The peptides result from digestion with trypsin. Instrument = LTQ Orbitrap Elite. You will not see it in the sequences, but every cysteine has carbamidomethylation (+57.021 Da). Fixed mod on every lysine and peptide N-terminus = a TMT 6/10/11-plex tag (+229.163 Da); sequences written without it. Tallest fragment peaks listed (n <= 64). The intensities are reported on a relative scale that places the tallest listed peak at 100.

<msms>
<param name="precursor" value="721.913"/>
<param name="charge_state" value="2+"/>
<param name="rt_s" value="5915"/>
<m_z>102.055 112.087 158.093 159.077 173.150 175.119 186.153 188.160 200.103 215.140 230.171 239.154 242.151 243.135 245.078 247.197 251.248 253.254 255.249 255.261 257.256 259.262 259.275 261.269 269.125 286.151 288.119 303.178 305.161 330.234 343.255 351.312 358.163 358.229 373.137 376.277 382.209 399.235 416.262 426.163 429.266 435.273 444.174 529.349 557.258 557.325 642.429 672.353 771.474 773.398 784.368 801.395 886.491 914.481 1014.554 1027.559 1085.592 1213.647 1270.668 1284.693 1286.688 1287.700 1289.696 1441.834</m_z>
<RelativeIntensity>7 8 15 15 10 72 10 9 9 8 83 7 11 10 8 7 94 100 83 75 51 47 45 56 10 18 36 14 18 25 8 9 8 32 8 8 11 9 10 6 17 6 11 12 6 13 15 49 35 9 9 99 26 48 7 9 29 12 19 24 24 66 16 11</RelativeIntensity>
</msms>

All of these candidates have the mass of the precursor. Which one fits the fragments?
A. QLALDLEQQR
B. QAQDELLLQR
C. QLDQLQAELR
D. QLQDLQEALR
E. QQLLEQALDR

Option B.

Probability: 99%
Peak annotations: 801.395 -> b5 | 230.171 -> cleaved tag | 175.119 -> y1 | 672.353 -> b4 | 914.481 -> b6 | 771.474 -> y6 | 358.229 -> b1 | 1085.592 -> y9 | 330.234 -> a1 | 286.151 -> y2-NH3 | 429.266 -> b2 | 642.429 -> y5 | 158.093 -> y1-NH3 | 303.178 -> y2 | 557.325 -> b3 | 529.349 -> y4 | 444.174 -> int(AQDE) | 416.262 -> y3 | 1027.559 -> b7 | 773.398 -> a5 | 399.235 -> y3-NH3 | 784.368 -> b5-NH3 | 112.087 -> imm. R-NH3 | 373.137 -> int(QDE) | 358.163 -> int(DEL) | 1014.554 -> y8 | 102.055 -> imm. E